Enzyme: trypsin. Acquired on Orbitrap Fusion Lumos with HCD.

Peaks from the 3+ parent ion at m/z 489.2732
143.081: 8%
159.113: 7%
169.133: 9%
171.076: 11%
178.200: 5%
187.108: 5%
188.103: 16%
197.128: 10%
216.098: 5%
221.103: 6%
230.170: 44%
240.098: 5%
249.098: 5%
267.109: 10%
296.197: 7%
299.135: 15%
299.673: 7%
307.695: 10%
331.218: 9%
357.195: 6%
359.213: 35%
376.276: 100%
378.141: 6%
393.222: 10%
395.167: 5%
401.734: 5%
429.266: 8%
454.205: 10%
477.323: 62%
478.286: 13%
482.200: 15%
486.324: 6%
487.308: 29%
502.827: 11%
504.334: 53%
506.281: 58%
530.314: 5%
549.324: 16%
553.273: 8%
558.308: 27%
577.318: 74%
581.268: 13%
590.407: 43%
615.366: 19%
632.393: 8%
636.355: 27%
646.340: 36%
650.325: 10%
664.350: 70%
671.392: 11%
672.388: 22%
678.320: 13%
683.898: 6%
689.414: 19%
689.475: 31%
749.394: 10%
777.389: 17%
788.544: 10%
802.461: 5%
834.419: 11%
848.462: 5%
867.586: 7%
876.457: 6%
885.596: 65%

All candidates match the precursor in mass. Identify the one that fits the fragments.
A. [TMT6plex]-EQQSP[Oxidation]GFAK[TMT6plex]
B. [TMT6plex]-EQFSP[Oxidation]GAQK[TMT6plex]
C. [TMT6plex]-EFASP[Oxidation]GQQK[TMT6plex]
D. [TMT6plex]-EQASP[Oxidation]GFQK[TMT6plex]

Chosen: C ([TMT6plex]-EFASP[Oxidation]GQQK[TMT6plex]).

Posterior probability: 0.90
Explained peaks: 143.08 [internal P[Oxidation]G-28] | 171.08 [internal P[Oxidation]G] | 230.17 [whole tag] | 299.14 [internal P[Oxidation]GQ] | 331.22 [a1] | 359.21 [b1] | 376.28 [y1] | 393.22 [y5-17^2] | 401.73 [y5^2] | 478.29 [a2] | 486.32 [y2-18] | 487.31 [y2-17] | 504.33 [y2] | 506.28 [b2] | 549.32 [a3] | 577.32 [b3] | 615.37 [y3-17] | 632.39 [y3] | 636.36 [a4] | 646.34 [b4-18] | 664.35 [b4] | 672.39 [y4-17] | 689.41 [y4] | 802.46 [y5] | 834.42 [b6]